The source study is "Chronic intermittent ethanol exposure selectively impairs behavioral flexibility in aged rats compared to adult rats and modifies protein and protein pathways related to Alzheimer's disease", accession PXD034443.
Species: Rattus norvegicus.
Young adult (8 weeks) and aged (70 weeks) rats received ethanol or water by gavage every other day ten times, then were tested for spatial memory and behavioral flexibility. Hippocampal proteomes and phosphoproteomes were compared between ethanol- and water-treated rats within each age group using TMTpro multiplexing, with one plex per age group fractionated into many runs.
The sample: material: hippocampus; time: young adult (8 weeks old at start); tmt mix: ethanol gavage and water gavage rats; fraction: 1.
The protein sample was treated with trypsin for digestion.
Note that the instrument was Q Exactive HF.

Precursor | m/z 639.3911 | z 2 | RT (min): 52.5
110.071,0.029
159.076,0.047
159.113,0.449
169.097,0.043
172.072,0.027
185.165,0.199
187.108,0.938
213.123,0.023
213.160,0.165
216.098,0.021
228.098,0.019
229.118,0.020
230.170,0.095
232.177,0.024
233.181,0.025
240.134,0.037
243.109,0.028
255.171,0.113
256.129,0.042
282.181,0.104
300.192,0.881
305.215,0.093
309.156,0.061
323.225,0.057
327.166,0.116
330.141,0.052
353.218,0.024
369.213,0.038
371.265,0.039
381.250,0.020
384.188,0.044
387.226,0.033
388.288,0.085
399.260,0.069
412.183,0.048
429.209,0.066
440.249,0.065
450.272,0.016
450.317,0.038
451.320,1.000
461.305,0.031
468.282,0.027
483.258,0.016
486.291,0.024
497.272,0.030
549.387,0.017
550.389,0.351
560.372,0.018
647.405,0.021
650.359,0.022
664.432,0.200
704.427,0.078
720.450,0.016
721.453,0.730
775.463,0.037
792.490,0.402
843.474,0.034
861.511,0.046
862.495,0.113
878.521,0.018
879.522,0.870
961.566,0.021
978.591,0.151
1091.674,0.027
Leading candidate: SVLVSAGNVK(+304.21), probability 0.99
Elemental formula: C50[13C]7H101N13[15N]2O17 | Theoretical neutral mass: 1276.7675 Da | Precursor mass error: +0.1 ppm | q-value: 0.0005
Labelled peaks: internal-SA (159.076), a2 (159.113), b2-H2O (169.097), internal-GN (172.072), internal-VL-CO (185.165), b2 (187.108), internal-VL (213.160), internal-SAG (216.098), internal-AGN (243.109), b3-H2O (282.181), b3 (300.192), tag ion (305.215), internal-SAGN (330.141), a4 (371.265), b4-H2O (381.250), b4 (399.260), y1 (451.320), b5-H2O (468.282), b5 (486.291), y2 (550.389), y3-NH3 (647.405), y3 (664.432), y4-NH3 (704.427), y4 (721.453), y5-NH3 (775.463), y5 (792.490), y6-H2O (861.511), y6-NH3 (862.495), y6 (879.522), y7-NH3 (961.566), y7 (978.591), y8 (1091.674)